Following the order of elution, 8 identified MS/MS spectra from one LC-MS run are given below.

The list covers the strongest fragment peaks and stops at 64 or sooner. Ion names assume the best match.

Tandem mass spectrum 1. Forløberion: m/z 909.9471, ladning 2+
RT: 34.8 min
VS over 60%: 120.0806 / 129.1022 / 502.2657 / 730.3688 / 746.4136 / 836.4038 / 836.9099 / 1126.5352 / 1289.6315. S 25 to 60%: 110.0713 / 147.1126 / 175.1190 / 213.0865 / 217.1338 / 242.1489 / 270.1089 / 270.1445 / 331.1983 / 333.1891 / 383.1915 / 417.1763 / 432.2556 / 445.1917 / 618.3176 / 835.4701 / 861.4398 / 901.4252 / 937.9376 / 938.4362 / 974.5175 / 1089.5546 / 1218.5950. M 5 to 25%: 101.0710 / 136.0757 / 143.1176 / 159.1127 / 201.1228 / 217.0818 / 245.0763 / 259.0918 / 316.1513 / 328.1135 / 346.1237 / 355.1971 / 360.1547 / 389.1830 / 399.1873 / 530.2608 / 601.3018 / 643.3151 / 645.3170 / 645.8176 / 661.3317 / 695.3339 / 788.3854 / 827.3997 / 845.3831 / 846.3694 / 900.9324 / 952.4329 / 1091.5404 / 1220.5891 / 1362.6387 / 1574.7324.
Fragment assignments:
- y1 +R, 175.1190
- y3 +SA, 333.1891
- y4 +V, 432.2556
- y6 +GE, 618.3176
- y7 +K, 746.4136
- y8 +D, 861.4398
- y9 +I, 974.5175
- y10 +D, 1089.5546
- y11 +E, 1218.5950
- y12 +A, 1289.6315
- y12^2, 645.3170
- y14^2 +GL, 730.3688
- y16^2 +PD, 836.4038
- b3 +FPD, 360.1547
- b4 +G, 417.1763
- b5 +L, 530.2608
- b6 +A, 601.3018
- y16-H2O^2, 827.3997
- a2, 217.1338
- a4, 389.1830
- a5, 502.2657
- parent-H2O^2, 900.9324
- parent-NH3^2, 901.4252
- PD internal, 213.0865
- ED-CO internal, 217.0818
- GLA internal, 242.1489
- ED internal, 245.0763
- PDG internal, 270.1089
- EVS internal, 316.1513
- PDGL internal, 383.1915
- Imm-F, 120.0806
- y12^2 M+1, 645.8176
- y16^2 M+1, 836.9099
Possible identities:
* FPDGLAEDIDKGEVSAR (confidence 99%)
PTMs: none | Backbone bonds with an ion: 13 of 16 | Measured neutral mass: 1817.880 Da

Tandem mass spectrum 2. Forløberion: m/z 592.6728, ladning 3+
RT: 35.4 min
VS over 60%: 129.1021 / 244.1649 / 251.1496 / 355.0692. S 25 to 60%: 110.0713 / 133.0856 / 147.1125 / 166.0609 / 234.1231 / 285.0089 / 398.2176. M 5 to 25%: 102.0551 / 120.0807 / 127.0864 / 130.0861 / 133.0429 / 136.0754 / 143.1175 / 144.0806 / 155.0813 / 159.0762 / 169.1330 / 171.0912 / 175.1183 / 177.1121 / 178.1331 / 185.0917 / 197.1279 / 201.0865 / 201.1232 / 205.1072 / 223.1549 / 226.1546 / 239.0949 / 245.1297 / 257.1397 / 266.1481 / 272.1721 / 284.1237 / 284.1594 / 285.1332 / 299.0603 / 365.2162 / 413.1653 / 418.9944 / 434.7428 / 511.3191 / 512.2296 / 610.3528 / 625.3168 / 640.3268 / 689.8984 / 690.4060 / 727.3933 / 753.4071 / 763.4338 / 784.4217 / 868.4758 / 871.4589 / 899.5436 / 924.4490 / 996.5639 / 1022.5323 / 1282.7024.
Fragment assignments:
- y1 +K, 147.1125
- y2 +P, 244.1649
- y8, 868.4758
- y8^2, 434.7428
- y9 +K, 996.5639
- y13^2, 689.8984
- y14^2 +F, 763.4338
- b2 +IH, 251.1496
- b3 +F, 398.2176
- y1-H2O, 129.1021
- y1-NH3, 130.0861
- y2-H2O, 226.1546
- y7-H2O, 753.4071
- a2, 223.1549
- PVS-H2O internal, 266.1481
- PGE internal, 284.1237
- PVS internal, 284.1594
- PGEE internal, 413.1653
- PVSVK internal, 511.3191
- PGEEVI internal, 625.3168
- Imm-E, 102.0551
- Imm-H, 110.0713
- Imm-F, 120.0807
- y13^2 M+1, 690.4060
Possible identities:
* IHFPVSVKPGEEVIPK (confidence 90%)
PTMs: none | Backbone bonds with an ion: 6 of 15 | Measured neutral mass: 1774.997 Da

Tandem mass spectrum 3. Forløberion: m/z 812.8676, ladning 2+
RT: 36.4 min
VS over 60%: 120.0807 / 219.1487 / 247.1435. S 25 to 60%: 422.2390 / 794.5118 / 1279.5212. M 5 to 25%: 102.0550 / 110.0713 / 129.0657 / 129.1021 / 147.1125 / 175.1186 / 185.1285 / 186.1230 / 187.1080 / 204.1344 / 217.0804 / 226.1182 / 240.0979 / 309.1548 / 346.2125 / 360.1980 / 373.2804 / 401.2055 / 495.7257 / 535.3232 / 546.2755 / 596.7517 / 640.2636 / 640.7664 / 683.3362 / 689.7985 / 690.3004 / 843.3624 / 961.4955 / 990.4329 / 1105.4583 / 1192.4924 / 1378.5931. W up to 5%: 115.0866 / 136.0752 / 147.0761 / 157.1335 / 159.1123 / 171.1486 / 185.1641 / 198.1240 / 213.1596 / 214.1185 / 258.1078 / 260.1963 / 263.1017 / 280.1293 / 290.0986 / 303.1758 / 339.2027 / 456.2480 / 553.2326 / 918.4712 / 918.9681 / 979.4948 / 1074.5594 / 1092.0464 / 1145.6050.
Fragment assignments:
- y1 +R, 175.1186
- y2 +Q, 303.1758
- y3 +G, 360.1980
- y4 +W, 546.2755
- y5 +H, 683.3362
- y6 +C(+57.02), 843.3624
- y7 +F, 990.4329
- y7^2, 495.7257
- y8 +D, 1105.4583
- y8^2, 553.2326
- y9 +S, 1192.4924
- y9^2, 596.7517
- y10 +S, 1279.5212
- y10^2, 640.2636
- y11 +V, 1378.5931
- y11^2, 689.7985
- b2 +FV, 247.1435
- b3 +V, 346.2125
- a2, 219.1487
- VS-CO internal, 159.1123
- VS internal, 187.1080
- DF internal, 263.1017
- SSD internal, 290.0986
- Imm-H, 110.0713
- Imm-F, 120.0807
- y10^2 M+1, 640.7664
- y11^2 M+1, 690.3004
Possible identities:
* FVVSSDFC(+57.02)HWGQR (confidence 99%)
PTMs: carbamidomethylation on C8 | Backbone bonds with an ion: 11 of 12 | Measured neutral mass: 1623.721 Da

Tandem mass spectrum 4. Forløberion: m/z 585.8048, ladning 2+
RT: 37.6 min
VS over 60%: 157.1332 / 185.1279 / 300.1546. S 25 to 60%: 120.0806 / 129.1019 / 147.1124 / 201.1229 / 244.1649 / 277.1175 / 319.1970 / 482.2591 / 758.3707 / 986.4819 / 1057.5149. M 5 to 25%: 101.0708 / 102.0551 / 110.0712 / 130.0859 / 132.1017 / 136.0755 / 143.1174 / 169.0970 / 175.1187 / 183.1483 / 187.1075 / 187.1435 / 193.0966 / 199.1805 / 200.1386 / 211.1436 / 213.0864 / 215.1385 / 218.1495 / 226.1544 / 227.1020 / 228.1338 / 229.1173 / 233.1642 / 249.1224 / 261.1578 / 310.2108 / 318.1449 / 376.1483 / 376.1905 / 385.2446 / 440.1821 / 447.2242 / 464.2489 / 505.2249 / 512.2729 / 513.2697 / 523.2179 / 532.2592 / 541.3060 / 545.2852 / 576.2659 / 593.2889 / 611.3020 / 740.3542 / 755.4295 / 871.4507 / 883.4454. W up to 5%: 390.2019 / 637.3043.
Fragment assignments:
- y1 +K, 147.1124
- y2 +A, 218.1495
- y3 +T, 319.1970
- y4 +Y, 482.2591
- y5 +E, 611.3020
- y6 +F, 758.3707
- y7 +I, 871.4507
- y8 +D, 986.4819
- y9 +A, 1057.5149
- b2 +IA, 185.1279
- b3 +D, 300.1546
- y1-H2O, 129.1019
- y1-NH3, 130.0859
- y2-H2O, 200.1386
- y2-NH3, 201.1229
- y4-H2O, 464.2489
- y5-H2O, 593.2889
- y6-H2O, 740.3542
- a2, 157.1332
- DI internal, 229.1173
- IF-CO internal, 233.1642
- FE-CO internal, 249.1224
- IF internal, 261.1578
- FE internal, 277.1175
- IFE internal, 390.2019
- FEY internal, 440.1821
- ADIF internal, 447.2242
- DIFE internal, 505.2249
- Imm-E, 102.0551
- Imm-F, 120.0806
- Imm-Y, 136.0755
Possible identities:
* IADIFEYTAK (confidence 99%)
PTMs: none | Backbone bonds with an ion: 9 of 9 | Measured neutral mass: 1169.595 Da

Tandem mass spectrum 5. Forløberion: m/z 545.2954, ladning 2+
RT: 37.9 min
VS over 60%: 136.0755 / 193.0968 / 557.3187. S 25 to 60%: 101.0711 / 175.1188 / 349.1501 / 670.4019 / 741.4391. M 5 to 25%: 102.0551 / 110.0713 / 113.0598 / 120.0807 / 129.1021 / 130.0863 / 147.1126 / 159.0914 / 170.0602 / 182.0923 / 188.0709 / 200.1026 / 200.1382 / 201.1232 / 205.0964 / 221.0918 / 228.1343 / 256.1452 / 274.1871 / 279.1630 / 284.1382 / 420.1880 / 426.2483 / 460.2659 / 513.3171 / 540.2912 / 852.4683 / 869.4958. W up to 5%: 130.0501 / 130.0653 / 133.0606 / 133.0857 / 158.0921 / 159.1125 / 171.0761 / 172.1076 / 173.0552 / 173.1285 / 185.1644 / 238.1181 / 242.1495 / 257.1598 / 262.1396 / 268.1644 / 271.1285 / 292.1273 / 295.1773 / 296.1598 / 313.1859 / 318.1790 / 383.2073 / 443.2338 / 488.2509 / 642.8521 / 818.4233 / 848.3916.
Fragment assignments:
- y1 +R, 175.1188
- y2 +V, 274.1871
- y3 +W, 460.2659
- y4 +P, 557.3187
- y4^2, 279.1630
- y5 +L, 670.4019
- y6 +A, 741.4391
- y7 +Q, 869.4958
- b2 +GY, 221.0918
- b3 +Q, 349.1501
- b4 +A, 420.1880
- y1-NH3, 158.0921
- y2-NH3, 257.1598
- y4-NH3, 540.2912
- y7-NH3, 852.4683
- a2, 193.0968
- QA-CO internal, 172.1076
- QA internal, 200.1026
- PW-CO internal, 256.1452
- PW internal, 284.1382
- YQ internal, 292.1273
- QAL internal, 313.1859
- PWV internal, 383.2073
- Imm-Q, 101.0711
- Imm-Y, 136.0755
- Imm-W, 159.0914
Possible identities:
* GYQALPWVR (confidence 99%)
PTMs: none | Backbone bonds with an ion: 7 of 8 | Measured neutral mass: 1088.576 Da

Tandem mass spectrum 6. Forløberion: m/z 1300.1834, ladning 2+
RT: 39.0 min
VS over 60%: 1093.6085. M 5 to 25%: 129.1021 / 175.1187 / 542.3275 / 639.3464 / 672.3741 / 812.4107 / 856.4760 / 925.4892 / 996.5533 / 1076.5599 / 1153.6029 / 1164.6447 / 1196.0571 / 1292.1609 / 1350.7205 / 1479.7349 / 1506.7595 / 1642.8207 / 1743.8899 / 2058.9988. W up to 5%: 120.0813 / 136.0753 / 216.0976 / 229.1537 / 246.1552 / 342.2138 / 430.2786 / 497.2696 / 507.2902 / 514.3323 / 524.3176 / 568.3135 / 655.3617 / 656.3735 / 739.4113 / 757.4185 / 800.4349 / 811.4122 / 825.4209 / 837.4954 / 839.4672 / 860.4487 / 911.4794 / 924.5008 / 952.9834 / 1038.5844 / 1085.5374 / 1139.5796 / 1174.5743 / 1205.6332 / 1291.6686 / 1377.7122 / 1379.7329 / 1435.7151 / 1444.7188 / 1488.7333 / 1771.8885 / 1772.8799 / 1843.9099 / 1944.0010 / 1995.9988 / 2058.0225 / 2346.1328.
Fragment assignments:
- y1 +R, 175.1187
- y2 +A, 246.1552
- y4 +AL, 430.2786
- y6 +NQ, 672.3741
- y7 +Q, 800.4349
- y9 +PV, 996.5533
- y10 +P, 1093.6085
- y11 +A, 1164.6447
- y12 +W, 1350.7205
- y14 +YE, 1642.8207
- y15 +T, 1743.8899
- y17 +TV, 1944.0010
- y18 +N, 2058.0225
- b3 +KNV, 342.2138
- b5 +SI, 542.3275
- b6 +N, 656.3735
- b7 +T, 757.4185
- b8 +V, 856.4760
- b12, 1435.7151
- b13 +A, 1506.7595
- b19^2, 1085.5374
- y6-NH3, 655.3617
- b5-H2O, 524.3176
- b6-NH3, 639.3464
- b7-H2O, 739.4113
- b8-NH3, 839.4672
- b13-H2O, 1488.7333
- b19-H2O^2, 1076.5599
- a5, 514.3323
- parent-NH3^2, 1291.6686
- NT internal, 216.0976
- Imm-Y, 136.0753
- parent-NH3^2 M+1, 1292.1609
Possible identities:
* KNVSINTVTYEWAPPVQNQALAR (confidence 99%)
PTMs: none | Backbone bonds with an ion: 15 of 22 | Measured neutral mass: 2598.352 Da

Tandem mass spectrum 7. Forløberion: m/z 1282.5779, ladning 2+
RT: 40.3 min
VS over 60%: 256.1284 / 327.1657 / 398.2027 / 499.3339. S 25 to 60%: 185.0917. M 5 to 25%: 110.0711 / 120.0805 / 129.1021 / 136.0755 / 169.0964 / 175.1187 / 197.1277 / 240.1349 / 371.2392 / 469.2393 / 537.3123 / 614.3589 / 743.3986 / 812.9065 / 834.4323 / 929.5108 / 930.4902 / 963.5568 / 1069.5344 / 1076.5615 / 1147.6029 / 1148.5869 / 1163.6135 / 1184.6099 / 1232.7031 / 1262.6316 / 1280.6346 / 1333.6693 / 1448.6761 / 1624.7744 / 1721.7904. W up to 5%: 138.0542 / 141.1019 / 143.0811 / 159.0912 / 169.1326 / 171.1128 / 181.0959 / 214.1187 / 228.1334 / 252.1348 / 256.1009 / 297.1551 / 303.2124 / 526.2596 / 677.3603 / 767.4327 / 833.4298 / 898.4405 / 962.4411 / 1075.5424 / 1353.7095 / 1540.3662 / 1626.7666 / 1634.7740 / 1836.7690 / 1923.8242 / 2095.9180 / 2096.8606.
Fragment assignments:
- y2 +RK, 303.2124
- y4 +PV, 499.3339
- y5 +D, 614.3589
- y6 +E, 743.3986
- y8 +SV, 929.5108
- y9 +F, 1076.5615
- y10 +A, 1147.6029
- y11 +D, 1262.6316
- y12 +A, 1333.6693
- y13 +D, 1448.6761
- y14 +W, 1634.7740
- y15 +S, 1721.7904
- y17^2 +SD, 962.4411
- y19 +GD, 2095.9180
- b2 +(+42.01)-AA, 185.0917
- b3 +A, 256.1284
- b4 +A, 327.1657
- b5 +A, 398.2027
- b6 +A, 469.2393
- b7 +G, 526.2596
- y1-H2O, 129.1021
- a3, 228.1334
- AA internal, 143.0811
- PV-CO internal, 169.1326
- PV internal, 197.1277
- AAA internal, 214.1187
- Imm-F, 120.0805
- Imm-W, 159.0912
Possible identities:
* (+42.01)-AAAAAAGDSDSWDADAFSVEDPVRK (confidence 99%)
PTMs: acetylation on the N-terminus | Backbone bonds with an ion: 19 of 24 | Measured neutral mass: 2563.141 Da

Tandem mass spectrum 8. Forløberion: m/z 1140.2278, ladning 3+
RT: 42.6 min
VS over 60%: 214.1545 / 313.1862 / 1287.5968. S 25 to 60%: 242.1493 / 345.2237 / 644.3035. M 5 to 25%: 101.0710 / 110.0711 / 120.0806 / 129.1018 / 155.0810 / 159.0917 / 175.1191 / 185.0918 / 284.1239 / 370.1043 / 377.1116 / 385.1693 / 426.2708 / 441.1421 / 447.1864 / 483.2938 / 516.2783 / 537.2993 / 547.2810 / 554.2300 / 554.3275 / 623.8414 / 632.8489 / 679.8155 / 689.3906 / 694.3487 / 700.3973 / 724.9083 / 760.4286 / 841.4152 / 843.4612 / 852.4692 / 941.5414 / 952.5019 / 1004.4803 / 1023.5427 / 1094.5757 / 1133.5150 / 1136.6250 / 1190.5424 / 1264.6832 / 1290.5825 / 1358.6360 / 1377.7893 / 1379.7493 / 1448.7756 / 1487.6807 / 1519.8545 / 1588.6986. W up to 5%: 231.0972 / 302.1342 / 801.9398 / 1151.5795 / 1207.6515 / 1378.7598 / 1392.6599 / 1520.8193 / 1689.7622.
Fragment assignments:
- y1 +R, 175.1191
- y3 +GI, 345.2237
- y5 +SD, 547.2810
- y6 +F, 694.3487
- y7 +F, 841.4152
- y8 +Y, 1004.4803
- y9 +E, 1133.5150
- y10 +G, 1190.5424
- y11 +P, 1287.5968
- y11^2, 644.3035
- y12 +A, 1358.6360
- y12^2, 679.8155
- y13 +E, 1487.6807
- y14 +T, 1588.6986
- y15 +T, 1689.7622
- ALG internal, 242.1493
- PGE internal, 284.1239
- TEA internal, 302.1342
- ALGA internal, 313.1862
- PGEY internal, 447.1864
- Imm-F, 120.0806
Possible identities:
* (+43.01)-KALALGASTVMMGSLLAATTEAPGEYFFSDGIR (confidence 90%)
PTMs: carbamylation on the N-terminus | Backbone bonds with an ion: 13 of 32 | Measured neutral mass: 3417.662 Da

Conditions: Organism of origin: Homo sapiens. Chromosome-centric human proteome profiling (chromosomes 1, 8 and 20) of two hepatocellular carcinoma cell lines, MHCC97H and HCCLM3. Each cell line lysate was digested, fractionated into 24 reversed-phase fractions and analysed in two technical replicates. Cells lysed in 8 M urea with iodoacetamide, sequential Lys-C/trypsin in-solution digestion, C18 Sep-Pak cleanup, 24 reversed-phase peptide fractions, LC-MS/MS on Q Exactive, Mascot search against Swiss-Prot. Recorded for this sample: run type: fraction series; strain: MHCC97H; material: cells; health: hepatocellular carcinoma; method: Q Exactive, data-dependent LC-MS/MS. For these spectra the fragmentation method was HCD.